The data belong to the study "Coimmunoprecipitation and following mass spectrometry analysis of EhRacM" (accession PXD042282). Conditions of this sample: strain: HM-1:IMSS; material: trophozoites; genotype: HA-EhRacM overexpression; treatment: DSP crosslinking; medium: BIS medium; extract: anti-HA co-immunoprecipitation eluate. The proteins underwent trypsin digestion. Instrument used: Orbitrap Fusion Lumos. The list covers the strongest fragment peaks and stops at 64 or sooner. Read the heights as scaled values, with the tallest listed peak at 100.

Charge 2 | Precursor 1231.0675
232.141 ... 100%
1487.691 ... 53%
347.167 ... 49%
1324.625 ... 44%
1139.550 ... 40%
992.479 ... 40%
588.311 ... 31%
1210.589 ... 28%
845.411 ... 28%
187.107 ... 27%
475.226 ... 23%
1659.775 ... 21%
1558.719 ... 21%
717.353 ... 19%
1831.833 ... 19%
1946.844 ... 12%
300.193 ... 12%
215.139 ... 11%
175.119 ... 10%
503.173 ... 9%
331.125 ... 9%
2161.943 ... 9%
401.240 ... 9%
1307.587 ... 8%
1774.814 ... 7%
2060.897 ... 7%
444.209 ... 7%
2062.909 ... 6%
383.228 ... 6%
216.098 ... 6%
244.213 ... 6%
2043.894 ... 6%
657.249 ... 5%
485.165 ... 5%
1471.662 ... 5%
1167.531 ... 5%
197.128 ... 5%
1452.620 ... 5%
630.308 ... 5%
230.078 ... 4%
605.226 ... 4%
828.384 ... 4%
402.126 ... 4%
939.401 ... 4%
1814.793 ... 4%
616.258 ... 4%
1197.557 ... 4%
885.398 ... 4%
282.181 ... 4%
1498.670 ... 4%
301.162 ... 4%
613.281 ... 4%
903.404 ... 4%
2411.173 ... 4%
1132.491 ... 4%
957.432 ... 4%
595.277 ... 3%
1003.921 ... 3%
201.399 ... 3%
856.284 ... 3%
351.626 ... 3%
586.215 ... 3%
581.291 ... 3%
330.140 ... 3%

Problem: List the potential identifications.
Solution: SVITNDGDTAYNAFFQELQN[+0.9840]GR
Estimated probability: 0.99
Next best: nothing close

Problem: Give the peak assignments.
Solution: {"175.119": "y1", "232.141": "y2", "347.167": "y3", "475.226": "y4", "588.311": "y5", "717.353": "y6", "845.411": "y7", "992.479": "y8", "1139.550": "y9", "1210.589": "y10", "1324.625": "y11", "1487.691": "y12", "1558.719": "y13", "1659.775": "y14", "1774.814": "y15", "1831.833": "y16", "1946.844": "y17", "2060.897": "y18", "2161.943": "y19", "187.107": "b2", "300.193": "b3", "401.240": "b4", "630.308": "b6", "903.404": "b9", "330.140": "y3-NH3", "828.384": "y7-NH3", "1814.793": "y16-NH3", "282.181": "b3-H2O", "383.228": "b4-H2O", "613.281": "b6-NH3", "885.398": "b9-H2O", "1452.620": "b14-NH3", "197.128": "internal IT-H2O", "215.139": "internal IT", "216.098": "internal TN", "230.078": "internal ND", "331.125": "internal TND", "402.126": "internal NDGD", "444.209": "internal ITND"}

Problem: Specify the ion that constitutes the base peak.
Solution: The ion y2 accounts for m/z 232.141: the last 2 residues (GR), charge 1+.